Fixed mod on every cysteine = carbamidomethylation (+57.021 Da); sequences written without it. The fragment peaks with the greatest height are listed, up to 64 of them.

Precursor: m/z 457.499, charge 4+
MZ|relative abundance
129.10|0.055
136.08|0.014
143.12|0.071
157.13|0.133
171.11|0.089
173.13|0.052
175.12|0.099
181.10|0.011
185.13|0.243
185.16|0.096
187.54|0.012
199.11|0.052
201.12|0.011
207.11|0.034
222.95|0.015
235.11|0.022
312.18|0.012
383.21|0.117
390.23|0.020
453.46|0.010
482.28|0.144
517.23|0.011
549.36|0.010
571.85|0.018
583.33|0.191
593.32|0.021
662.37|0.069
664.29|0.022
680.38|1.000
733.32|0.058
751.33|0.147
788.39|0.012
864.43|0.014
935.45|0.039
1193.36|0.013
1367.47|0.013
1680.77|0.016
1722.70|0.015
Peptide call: FSDKDASIALVPTVAHR
Estimated probability: 0.99
Chemical formula: C81H131N23O25
Calculated monoisotopic mass: 1825.9686 Da
Matched intensity: 88%
Cleavages seen: 11 of 16
Protein: 2,3-bisphosphoglycerate-independent phosphoglycerate mutase (apgM, A0A060HI05)
Location: 141-157
Residues whose order the peaks leave open: F1-S2, D3-A6, I8-A9
Peak labels:
mz,ion
175.12,y1 +R
312.18,y2 +H
383.21,y3 +A
482.28,y4 +V
583.33,y5 +T
680.38,y6 +P
390.23,y7(2+) +V
235.11,b2 +FS
664.29,b6
751.33,b7 +S
935.45,b9 +IA
662.37,y6-H2O
733.32,b7-H2O
207.11,a2
143.12,internal-VA-CO
157.13,internal-IA-CO
171.11,internal-VA
173.13,internal-SI-CO
181.10,internal-PT-H2O
185.13,internal-IA
199.11,internal-PT
201.12,internal-SI

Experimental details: The sample was sourced from Nitrososphaera viennensis EN76. The sample: strain: EN76; material: cells; treatment: copper limitation (TETA chelator); time: 13 days; extract: TRIzol protein extract. enzyme=trypsin. Acquisition instrument: Q Exactive Plus. The software merged each recognised isotope cluster into one peak at charge 1.